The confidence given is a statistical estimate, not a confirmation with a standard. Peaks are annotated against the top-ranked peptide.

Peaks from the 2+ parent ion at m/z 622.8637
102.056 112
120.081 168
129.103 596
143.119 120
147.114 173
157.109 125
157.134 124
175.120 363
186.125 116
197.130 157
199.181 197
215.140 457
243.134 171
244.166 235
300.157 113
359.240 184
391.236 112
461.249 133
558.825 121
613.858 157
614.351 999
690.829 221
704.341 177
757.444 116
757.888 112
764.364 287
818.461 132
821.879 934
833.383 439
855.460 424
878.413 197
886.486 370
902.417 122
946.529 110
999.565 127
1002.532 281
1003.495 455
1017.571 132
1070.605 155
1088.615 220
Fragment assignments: 102.056 = imm E, 157.109 = y1-H2O+, 175.120 = y1+, 359.240 = y3+, 613.858 = p-H2O++, 614.351 = p-NH3++, 757.444 = b7+, 886.486 = b8+, 999.565 = b9+, 1017.571 = y9+, 1070.605 = b10+, 1088.615 = y10+
Suggested sequence: RALMTALEIAR
Certainty: confident
Mods: none
Elemental formula: C53H97N17O15S
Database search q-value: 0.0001
Source protein: Universal stress protein (DEACI_0687, A0A8S0W1W5)
Residues: 20-30
Species: Acididesulfobacillus acetoxydans
Neutral mass: 1243.713 Da
Looks chimeric with: ELGLEENWQK [z=2] - 147.114 = y1+, 243.134 = b2+, 300.157 = b3+, 461.249 = y3+, 704.341 = y5+, 833.383 = y6+

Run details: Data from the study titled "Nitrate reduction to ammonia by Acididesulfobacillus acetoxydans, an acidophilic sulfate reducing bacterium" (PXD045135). organism=Acididesulfobacillus acetoxydans. Sample details: strain: DSM 29876; material: cells; medium: anoxic basal medium with glycerol and yeast extract; time: mid-exponential phase; treatment: sulfate as electron acceptor (20 mM sulfate). The digestion used trypsin. Tandem mass spectra were obtained on Orbitrap Exploris 480 by means of HCD fragmentation.